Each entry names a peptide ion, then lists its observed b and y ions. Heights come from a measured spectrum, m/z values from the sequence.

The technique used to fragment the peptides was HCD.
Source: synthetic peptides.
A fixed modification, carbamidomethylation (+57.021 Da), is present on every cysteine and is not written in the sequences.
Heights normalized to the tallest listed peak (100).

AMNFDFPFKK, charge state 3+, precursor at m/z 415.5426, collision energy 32
mz:147.1128 int:23 y1
mz:203.0849 int:22 b2
mz:260.1681 int:15 y4^2
mz:275.2078 int:40 y2
mz:317.1278 int:9 b3
mz:333.7023 int:11 y5^2
mz:422.2762 int:22 y3
mz:464.1962 int:2 b4
mz:464.7500 int:12 y7^2
mz:519.3289 int:100 y4
mz:521.7715 int:7 y8^2
mz:579.2231 int:2 b5
mz:587.2917 int:1 y9^2
mz:666.3973 int:54 y5
mz:781.4243 int:50 y6
mz:928.4927 int:20 y7
mz:1042.5356 int:6 y8

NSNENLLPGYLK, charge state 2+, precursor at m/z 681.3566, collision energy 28
mz:147.1128 int:4 y1
mz:202.0822 int:15 b2
mz:260.1969 int:8 y2
mz:316.1252 int:4 b3
mz:423.2602 int:2 y3
mz:445.1678 int:8 b4
mz:480.2816 int:4 y4
mz:523.7977 int:1 y9^2
mz:559.2107 int:3 b5
mz:577.3344 int:100 y5
mz:580.8192 int:1 y10^2
mz:624.3351 int:1 y11^2
mz:672.2947 int:7 b6
mz:690.4185 int:31 y6
mz:785.3788 int:5 b7
mz:803.5026 int:12 y7
mz:917.5455 int:19 y8
mz:939.4531 int:1 b9
mz:1046.5880 int:12 y9
mz:1102.5164 int:1 b10
mz:1160.6310 int:9 y10
mz:1215.6005 int:1 b11
mz:1247.6631 int:1 y11

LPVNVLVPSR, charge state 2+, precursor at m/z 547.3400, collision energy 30
mz:175.1190 int:7 y1
mz:211.1441 int:36 b2
mz:286.1818 int:2 y5^2
mz:310.2125 int:12 b3
mz:359.2037 int:31 y3
mz:424.2554 int:21 b4
mz:458.2722 int:28 y4
mz:490.7980 int:74 y9^2
mz:523.3239 int:12 b5
mz:571.3562 int:93 y5
mz:636.4079 int:1 b6
mz:670.4246 int:38 y6
mz:735.4763 int:2 b7
mz:784.4676 int:100 y7
mz:883.5359 int:41 y8
mz:980.5887 int:10 y9

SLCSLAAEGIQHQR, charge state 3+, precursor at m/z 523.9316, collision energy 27
mz:175.1190 int:3 y1
mz:201.1234 int:28 b2
mz:220.6219 int:1 y3^2
mz:284.6512 int:1 y4^2
mz:303.1775 int:6 y2
mz:361.1540 int:16 b3
mz:369.7039 int:5 y6^2
mz:434.2252 int:5 y7^2
mz:440.2365 int:9 y3
mz:448.1860 int:1 b4
mz:469.7438 int:14 y8^2
mz:505.2623 int:36 y9^2
mz:561.2701 int:1 b5
mz:561.8044 int:22 y10^2
mz:568.2950 int:11 y4
mz:605.3204 int:51 y11^2
mz:681.3791 int:2 y5
mz:685.3357 int:100 y12^2
mz:703.3444 int:1 b7
mz:738.4006 int:12 y6
mz:741.8777 int:1 y13^2
mz:867.4431 int:8 y7
mz:889.4084 int:1 b9
mz:938.4802 int:9 y8
mz:1009.5174 int:7 y9
mz:1122.6014 int:2 y10
mz:1209.6334 int:1 y11

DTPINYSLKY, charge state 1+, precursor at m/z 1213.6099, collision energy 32
mz:217.0819 int:9 b2
mz:310.1761 int:63 y2
mz:314.1347 int:40 b3
mz:423.2602 int:25 y3
mz:427.2187 int:29 b4
mz:510.2922 int:64 y4
mz:541.2617 int:59 b5
mz:673.3555 int:53 y5
mz:704.3250 int:92 b6
mz:787.3985 int:68 y6
mz:791.3570 int:45 b7
mz:900.4825 int:9 y7
mz:904.4411 int:23 b8
mz:997.5353 int:100 y8
mz:1032.5360 int:9 b9
mz:1098.5830 int:30 y9

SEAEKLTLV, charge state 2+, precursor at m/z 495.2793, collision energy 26
mz:118.0863 int:53 y1
mz:217.0819 int:100 b2
mz:231.1703 int:22 y2
mz:288.1190 int:12 b3
mz:332.2180 int:2 y3
mz:380.1978 int:6 b7^2
mz:387.2420 int:2 y7^2
mz:417.1616 int:7 b4
mz:436.7398 int:4 b8^2
mz:445.3021 int:1 y4
mz:451.7633 int:1 y8^2
mz:545.2566 int:4 b5
mz:573.3970 int:12 y5
mz:658.3406 int:12 b6
mz:702.4396 int:20 y6
mz:759.3883 int:51 b7
mz:773.4767 int:100 y7
mz:872.4724 int:44 b8
mz:902.5193 int:1 y8

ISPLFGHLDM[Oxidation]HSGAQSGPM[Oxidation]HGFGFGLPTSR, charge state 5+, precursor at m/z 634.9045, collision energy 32
mz:175.1190 int:8 y1
mz:201.1234 int:24 b2
mz:230.6293 int:49 y4^2
mz:262.1510 int:5 y2
mz:298.1761 int:5 b3
mz:363.1987 int:18 y3
mz:411.2602 int:1 b4
mz:460.2514 int:100 y4
mz:470.2274 int:1 b13^3
mz:564.2813 int:1 b10^2
mz:588.3015 int:5 y11^2
mz:630.3569 int:10 y6
mz:632.8108 int:1 b11^2
mz:676.3268 int:2 b12^2
mz:681.9866 int:1 y20^3
mz:704.8375 int:5 b13^2
mz:710.3455 int:4 y13^2
mz:730.6667 int:1 b21^3
mz:730.9984 int:2 y21^3
mz:738.8563 int:3 y14^2
mz:740.3561 int:4 b14^2
mz:752.4090 int:1 b7
mz:769.3408 int:3 y22^3
mz:777.4254 int:3 y7
mz:779.6895 int:5 b22^3
mz:782.3723 int:5 y15^2
mz:798.6967 int:3 b23^3
mz:804.3854 int:2 b15^2
mz:807.0355 int:1 y23^3
mz:834.4468 int:11 y8
mz:846.4016 int:2 y16^2
mz:847.9014 int:1 b16^2
mz:852.7217 int:1 y24^3
mz:866.7266 int:2 b25^3
mz:871.7289 int:2 y25^3
mz:910.4308 int:5 y18^2
mz:920.7517 int:4 y26^3
mz:953.9468 int:3 y19^2
mz:958.4464 int:2 y27^3
mz:980.5200 int:1 b9
mz:981.5153 int:7 y9
mz:1022.4763 int:2 y20^2
mz:1038.5367 int:9 y10
mz:1095.9940 int:1 y21^2
mz:1175.5956 int:2 y11
mz:1419.6838 int:1 y13

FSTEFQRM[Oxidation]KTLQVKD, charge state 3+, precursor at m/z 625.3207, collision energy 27
mz:134.0448 int:19 y1
mz:235.1077 int:33 b2
mz:262.1397 int:45 y2
mz:631.8479 int:17 y10^2
mz:703.3985 int:16 y6
mz:705.3821 int:30 y11^2
mz:757.3770 int:37 b12^2
mz:769.9034 int:40 y12^2
mz:806.9113 int:87 b13^2
mz:820.4272 int:100 y13^2
mz:863.9432 int:97 y14^2

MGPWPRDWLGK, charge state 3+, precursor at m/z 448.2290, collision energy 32
mz:147.1128 int:37 y1
mz:189.0692 int:18 b2
mz:204.1343 int:68 y2
mz:286.1220 int:4 b3
mz:317.2183 int:10 y3
mz:436.2429 int:61 y7^2
mz:503.2976 int:20 y4
mz:529.2825 int:38 y8^2
mz:577.8089 int:30 y9^2
mz:606.3196 int:100 y10^2
mz:618.3246 int:2 y5
mz:774.4257 int:3 y6
mz:871.4785 int:100 y7
mz:1057.5577 int:16 y8

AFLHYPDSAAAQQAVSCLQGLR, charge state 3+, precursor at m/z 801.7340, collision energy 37
mz:175.1190 int:26 y1
mz:219.1128 int:6 b2
mz:288.2030 int:3 y2
mz:332.1969 int:1 b3
mz:345.2245 int:26 y3
mz:365.1896 int:2 b6^2
mz:373.7025 int:2 y6^2
mz:466.2191 int:10 b8^2
mz:469.2558 int:37 b4
mz:473.2831 int:18 y4
mz:501.7376 int:15 b9^2
mz:537.2562 int:14 b10^2
mz:572.7747 int:4 b11^2
mz:586.3671 int:18 y5
mz:632.3191 int:55 b5
mz:636.8040 int:2 b12^2
mz:700.8333 int:3 b13^2
mz:729.3719 int:3 b6
mz:736.3519 int:4 b14^2
mz:746.3978 int:27 y6
mz:833.4298 int:100 y7
mz:844.3988 int:8 b7
mz:931.4308 int:12 b8
mz:932.4982 int:66 y8
mz:1002.4680 int:26 b9
mz:1003.5353 int:66 y9
mz:1058.4995 int:1 b20^2
mz:1073.5051 int:30 b10
mz:1131.5939 int:31 y10
mz:1144.5422 int:18 b11
mz:1259.6525 int:6 y11
mz:1272.6007 int:7 b12
mz:1330.6896 int:2 y12
mz:1400.6593 int:1 b13
mz:1401.7267 int:2 y13

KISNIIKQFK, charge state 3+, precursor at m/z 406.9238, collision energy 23
mz:147.1128 int:6 y1
mz:242.1863 int:3 b2
mz:275.6710 int:4 y4^2
mz:294.1812 int:5 y2
mz:332.2130 int:7 y5^2
mz:388.7551 int:3 y6^2
mz:422.2398 int:10 y3
mz:443.2613 int:10 b4
mz:445.7766 int:6 y7^2
mz:463.2951 int:1 b8^2
mz:489.2926 int:63 y8^2
mz:536.8293 int:6 b9^2
mz:545.8346 int:100 y9^2
mz:550.3348 int:52 y4
mz:556.3453 int:25 b5
mz:663.4188 int:27 y5
mz:669.4294 int:4 b6
mz:776.5029 int:3 y6
mz:890.5458 int:5 y7
mz:977.5778 int:3 y8

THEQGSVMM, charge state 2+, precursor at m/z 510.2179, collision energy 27
mz:150.0583 int:72 y1
mz:239.1139 int:7 b2
mz:281.0988 int:54 y2
mz:320.6379 int:2 b6^2
mz:368.1565 int:7 b3
mz:370.1721 int:3 b7^2
mz:380.1672 int:1 y3
mz:435.6924 int:1 b8^2
mz:496.2150 int:7 b4
mz:553.2365 int:8 b5
mz:640.2686 int:24 b6
mz:739.3369 int:100 b7
mz:870.3774 int:48 b8

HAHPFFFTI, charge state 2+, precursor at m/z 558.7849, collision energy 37
mz:132.1019 int:79 y1
mz:209.1033 int:70 b2
mz:222.1111 int:9 b4^2
mz:233.1496 int:81 y2
mz:295.6453 int:78 b5^2
mz:346.1622 int:100 b3
mz:369.1795 int:32 b6^2
mz:590.2834 int:58 b5
mz:737.3518 int:62 b6
mz:884.4202 int:10 b7

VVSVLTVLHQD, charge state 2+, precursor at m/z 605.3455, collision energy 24
mz:134.0448 int:1 y1
mz:199.1441 int:63 b2
mz:262.1034 int:7 y2
mz:286.1761 int:19 b3
mz:385.2445 int:12 b4
mz:399.1623 int:22 y3
mz:413.2269 int:3 y7^2
mz:462.7611 int:1 y8^2
mz:498.3286 int:11 b5
mz:506.2771 int:4 y9^2
mz:512.2463 int:22 y4
mz:538.8268 int:1 b10^2
mz:555.8113 int:3 y10^2
mz:599.3763 int:4 b6
mz:611.3148 int:17 y5
mz:698.4447 int:2 b7
mz:712.3624 int:52 y6
mz:825.4465 int:54 y7
mz:924.5149 int:13 y8
mz:948.5877 int:4 b9
mz:1011.5469 int:100 y9
mz:1110.6154 int:3 y10